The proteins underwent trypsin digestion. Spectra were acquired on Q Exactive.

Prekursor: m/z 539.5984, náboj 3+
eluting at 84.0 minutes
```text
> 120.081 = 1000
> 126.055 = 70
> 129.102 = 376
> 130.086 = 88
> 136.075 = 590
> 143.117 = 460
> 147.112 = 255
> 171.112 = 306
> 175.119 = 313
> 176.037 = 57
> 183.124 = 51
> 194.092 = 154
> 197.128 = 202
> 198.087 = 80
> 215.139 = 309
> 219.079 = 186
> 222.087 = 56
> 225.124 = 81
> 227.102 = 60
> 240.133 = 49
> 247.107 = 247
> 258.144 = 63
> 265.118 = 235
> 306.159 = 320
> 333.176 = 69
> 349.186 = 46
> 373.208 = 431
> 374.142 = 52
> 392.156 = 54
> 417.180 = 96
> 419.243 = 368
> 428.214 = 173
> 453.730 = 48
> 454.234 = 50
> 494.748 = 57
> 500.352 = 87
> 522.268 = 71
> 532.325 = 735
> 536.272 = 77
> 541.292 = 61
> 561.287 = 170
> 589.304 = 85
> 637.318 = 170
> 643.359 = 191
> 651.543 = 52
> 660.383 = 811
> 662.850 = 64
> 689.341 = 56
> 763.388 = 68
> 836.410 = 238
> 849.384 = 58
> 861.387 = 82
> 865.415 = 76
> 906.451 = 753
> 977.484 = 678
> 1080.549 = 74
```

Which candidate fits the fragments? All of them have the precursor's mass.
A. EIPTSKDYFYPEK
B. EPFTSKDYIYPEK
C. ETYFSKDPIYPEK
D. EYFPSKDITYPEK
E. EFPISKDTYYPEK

D
Matches among the b and y ions: 3 for A, 4 for B, 3 for C, 8 for D and 3 for E.

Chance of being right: 0.99
Interpreted peaks:
- 120.081: imm F
- 129.102: y1-H2O
- 130.086: y1-NH3
- 136.075: imm Y
- 147.112: y1
- 258.144: y2-H2O
- 265.118: a2
- 373.208: y3
- 428.214: internal PSKD
- 536.272: y4
- 589.304: y10(2+)
- 637.318: y5
- 662.850: y11(2+)
- 849.384: b7-H2O
- 865.415: y7
- 1080.549: y9